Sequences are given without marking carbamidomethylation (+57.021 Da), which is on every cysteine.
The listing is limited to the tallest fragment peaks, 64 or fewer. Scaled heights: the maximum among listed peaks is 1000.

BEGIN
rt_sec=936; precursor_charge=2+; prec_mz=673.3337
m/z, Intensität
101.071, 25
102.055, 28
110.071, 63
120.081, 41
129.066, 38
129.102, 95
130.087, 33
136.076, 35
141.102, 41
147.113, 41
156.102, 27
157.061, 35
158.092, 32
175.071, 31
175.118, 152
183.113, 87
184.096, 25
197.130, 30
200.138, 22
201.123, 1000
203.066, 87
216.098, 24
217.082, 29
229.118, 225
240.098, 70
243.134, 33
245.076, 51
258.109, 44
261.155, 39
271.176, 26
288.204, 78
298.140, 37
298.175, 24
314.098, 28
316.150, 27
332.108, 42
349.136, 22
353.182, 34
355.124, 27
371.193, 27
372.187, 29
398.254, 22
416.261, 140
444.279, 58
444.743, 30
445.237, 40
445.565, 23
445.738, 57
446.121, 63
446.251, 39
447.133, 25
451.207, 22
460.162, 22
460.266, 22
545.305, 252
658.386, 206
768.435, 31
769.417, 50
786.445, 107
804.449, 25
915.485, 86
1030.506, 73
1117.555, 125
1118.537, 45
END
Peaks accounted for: y1 +R 175.12; y2 +L 288.20; y3 +Q 416.26; y4 +E 545.31; y5 +I 658.39; y6 +Q 786.45; y7 +E 915.49; y8 +D 1030.51; y9 +S 1117.56; b2 +DL 229.12; b3 +S 316.15; y1-NH3 158.09; y2-NH3 271.18; y6-H2O 768.44; y6-NH3 769.42; b3-H2O 298.14; a2 201.12; internal SD-CO 175.07; internal SD 203.07; internal DE-CO 217.08; internal EQ-H2O 240.10; internal IE 243.13; internal DE 245.08; internal EQ 258.11; internal SDE-H2O 314.10; internal SDE 332.11; internal EQI-H2O 353.18; internal EQI 371.19; imm Q 101.07; imm E 102.06
Matches:
#1 DLSDEQIEQLR [0.99]
Modified residues: none
Molecular formula: C55H92N16O23
Mass error: +0.5 ppm
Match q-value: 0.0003
Residues whose order the peaks leave open: D1-L2

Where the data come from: Peptides were generated by digestion with trypsin. The mass spectrometer used was Q Exactive, with HCD as the fragmentation method.